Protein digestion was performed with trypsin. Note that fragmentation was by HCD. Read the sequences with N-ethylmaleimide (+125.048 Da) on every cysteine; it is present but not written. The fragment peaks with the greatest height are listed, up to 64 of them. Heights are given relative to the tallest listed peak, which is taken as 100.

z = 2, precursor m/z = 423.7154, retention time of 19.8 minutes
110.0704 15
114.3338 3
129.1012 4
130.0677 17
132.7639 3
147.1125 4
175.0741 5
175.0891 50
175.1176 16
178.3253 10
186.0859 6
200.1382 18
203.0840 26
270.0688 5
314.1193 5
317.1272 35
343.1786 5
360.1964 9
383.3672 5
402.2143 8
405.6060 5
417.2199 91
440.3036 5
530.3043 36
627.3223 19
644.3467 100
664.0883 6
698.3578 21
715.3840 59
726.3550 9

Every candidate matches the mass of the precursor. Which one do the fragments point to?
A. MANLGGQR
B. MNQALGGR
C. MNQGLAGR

A (MANLGGQR). In terms of matched b and y ions, the counts are 8 for A, 2 for B and 2 for C.

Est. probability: 0.99
Ions assigned:
- a2, 175.0891
- y1, 175.1176
- internal AN, 186.0859
- b2, 203.0840
- b3, 317.1272
- y3, 360.1964
- y4, 417.2199
- y5, 530.3043
- y6-17, 627.3223
- y6, 644.3467
- y7-17, 698.3578
- y7, 715.3840